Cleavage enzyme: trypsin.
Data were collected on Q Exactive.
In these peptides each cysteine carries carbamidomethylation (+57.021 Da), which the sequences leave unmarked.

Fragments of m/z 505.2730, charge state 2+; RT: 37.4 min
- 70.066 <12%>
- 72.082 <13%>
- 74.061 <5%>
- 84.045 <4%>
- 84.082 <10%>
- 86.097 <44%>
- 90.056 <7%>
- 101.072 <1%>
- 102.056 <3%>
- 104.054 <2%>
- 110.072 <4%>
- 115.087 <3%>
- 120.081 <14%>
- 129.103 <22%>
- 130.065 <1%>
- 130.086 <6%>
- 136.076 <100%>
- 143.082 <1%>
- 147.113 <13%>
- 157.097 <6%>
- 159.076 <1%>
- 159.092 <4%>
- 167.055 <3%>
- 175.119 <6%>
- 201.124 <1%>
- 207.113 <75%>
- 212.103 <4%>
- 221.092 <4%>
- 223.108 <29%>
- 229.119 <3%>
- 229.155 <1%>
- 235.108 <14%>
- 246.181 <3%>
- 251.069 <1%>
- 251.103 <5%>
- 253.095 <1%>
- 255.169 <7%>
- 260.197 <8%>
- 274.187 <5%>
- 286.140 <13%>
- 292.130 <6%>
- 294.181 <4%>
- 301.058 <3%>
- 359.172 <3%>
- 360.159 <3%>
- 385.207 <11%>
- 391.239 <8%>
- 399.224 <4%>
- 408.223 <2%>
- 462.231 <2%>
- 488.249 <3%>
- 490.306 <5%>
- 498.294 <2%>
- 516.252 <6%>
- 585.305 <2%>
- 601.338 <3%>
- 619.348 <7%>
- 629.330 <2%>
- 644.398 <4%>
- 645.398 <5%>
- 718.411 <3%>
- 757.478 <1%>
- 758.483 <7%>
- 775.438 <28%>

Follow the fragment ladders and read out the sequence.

Charge 2+ and m/z 505.2730 put the neutral mass of the precursor at 1008.531 Da.

y ladder (C-terminus first), start = water + proton (19.018):
y1 147.113: +128.095 = K
y2 260.197: +113.084 = L/I
y3 391.239: +131.042 = M
y4 490.306: +99.067 = V
y5 619.348: +129.042 = E
y6 718.411: +99.063 = V
y7 775.438: +57.027 = G
From the final y ion to the whole peptide (MH+): 234.10 = a gap (could be A + Y, or F + S, or H + P, in either order)

Reading the b ions from the N-terminus, with a proton (1.007) as the start:
b2 235.108: +234.101 = a gap (could be A + Y, or F + S, or H + P, in either order)
b3 292.130: +57.022 = G

These singly charged ions give only part of the sequence: [234.101]GVEVMLK. Read L as L or I.

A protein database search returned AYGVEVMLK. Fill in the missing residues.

234.101: AY, 234.100 by calculation
Peptide mass: 1008.531 Da (calculated).

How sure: very high, 99%
Fragment matches: 147.113 (y1), 260.197 (y2), 391.239 (y3), 490.306 (y4), 619.348 (y5), 718.411 (y6), 775.438 (y7), 235.108 (b2), 292.130 (b3), 129.103 (y1-H2O), 130.086 (y1-NH3), 601.338 (y5-H2O), 207.113 (a2), 157.097 (internal GV), 201.124 (internal VE-CO), 221.092 (internal YG), 229.119 (internal VE), 286.140 (internal GVE), 360.159 (internal EVM), 385.207 (internal GVEV), 72.082 (immonium V), 84.045 (immonium E-H2O), 84.082 (immonium K-NH3), 86.097 (immonium L/I), 102.056 (immonium E), 104.054 (immonium M), 136.076 (immonium Y)